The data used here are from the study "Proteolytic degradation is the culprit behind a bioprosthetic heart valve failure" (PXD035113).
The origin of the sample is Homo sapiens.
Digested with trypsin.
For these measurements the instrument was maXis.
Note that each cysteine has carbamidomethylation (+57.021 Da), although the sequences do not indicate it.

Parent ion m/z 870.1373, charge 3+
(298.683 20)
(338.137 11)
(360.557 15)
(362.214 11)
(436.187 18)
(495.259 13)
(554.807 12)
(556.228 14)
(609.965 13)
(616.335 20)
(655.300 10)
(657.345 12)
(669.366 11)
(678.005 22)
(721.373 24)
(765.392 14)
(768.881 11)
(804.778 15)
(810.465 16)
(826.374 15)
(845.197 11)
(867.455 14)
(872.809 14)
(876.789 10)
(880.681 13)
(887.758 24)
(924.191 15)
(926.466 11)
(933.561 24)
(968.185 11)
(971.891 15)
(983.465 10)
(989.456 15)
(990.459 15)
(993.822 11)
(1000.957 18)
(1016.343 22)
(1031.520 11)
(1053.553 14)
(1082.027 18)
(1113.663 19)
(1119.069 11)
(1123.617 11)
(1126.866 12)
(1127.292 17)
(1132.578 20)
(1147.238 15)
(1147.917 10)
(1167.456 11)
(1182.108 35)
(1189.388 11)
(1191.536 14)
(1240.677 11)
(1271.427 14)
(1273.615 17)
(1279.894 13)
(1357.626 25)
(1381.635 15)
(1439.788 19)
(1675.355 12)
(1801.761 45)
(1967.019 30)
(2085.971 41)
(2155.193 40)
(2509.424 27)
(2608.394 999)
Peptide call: [Gln->pyro-Glu]-QPSSAFAAFVKRAPSTWLTAYVVK, 0.60; or something else, 0.40
Ion assignments: 2608.39 p, 2155.19 y_19, 1182.11 b_22²⁺, 721.37 b_14²⁺, 1132.58 b_21²⁺, 436.19 b_5-H2O, 810.47 y_14²⁺, 990.46 b_10 iso1, 989.46 b_10, 1240.68 y_23-NH3²⁺